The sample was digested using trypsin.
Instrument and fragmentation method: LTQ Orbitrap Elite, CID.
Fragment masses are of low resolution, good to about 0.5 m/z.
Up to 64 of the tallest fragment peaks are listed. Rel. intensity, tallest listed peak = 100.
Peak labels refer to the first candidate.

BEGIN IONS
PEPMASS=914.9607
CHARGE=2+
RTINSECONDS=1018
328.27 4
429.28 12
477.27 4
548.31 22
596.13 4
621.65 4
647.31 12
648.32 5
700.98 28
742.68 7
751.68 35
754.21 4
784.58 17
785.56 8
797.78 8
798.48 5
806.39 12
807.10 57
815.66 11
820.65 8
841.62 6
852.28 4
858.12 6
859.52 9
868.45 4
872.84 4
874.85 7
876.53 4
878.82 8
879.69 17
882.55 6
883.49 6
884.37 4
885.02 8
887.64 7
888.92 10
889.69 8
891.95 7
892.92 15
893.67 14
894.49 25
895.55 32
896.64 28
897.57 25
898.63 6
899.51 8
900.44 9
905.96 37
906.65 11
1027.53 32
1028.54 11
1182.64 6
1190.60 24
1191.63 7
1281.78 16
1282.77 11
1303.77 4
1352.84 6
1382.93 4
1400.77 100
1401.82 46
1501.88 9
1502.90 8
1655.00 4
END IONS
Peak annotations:
477.27 → y4
548.31 → y5 +A
647.31 → y6 +V
1027.53 → y9 +DQH
1190.60 → y10 +Y
1303.77 → y11 +L
1400.77 → y12 +P
700.98 → y12^2
1501.88 → y13 +T
751.68 → y13^2
815.66 → y14^2 +Q
879.69 → y15^2 +K
328.27 → b3 +AKQ
429.28 → b4 +T
1182.64 → b10
1281.78 → b11 +V
1352.84 → b12 +A
1655.00 → b15 +C[Propionamide]GA
894.49 → y8-H2O
899.51 → b8-H2O
900.44 → b8-NH3
784.58 → b7-H2O or y7
905.96 → precursor-H2O^2
648.32 → y6 M+1
1191.63 → y10 M+1
1282.77 → b11 M+1
1401.82 → y12 M+1
1502.90 → y13 M+1
Proposed sequence: AKQTPLYDQHVAC[Propionamide]GAR
How sure: medium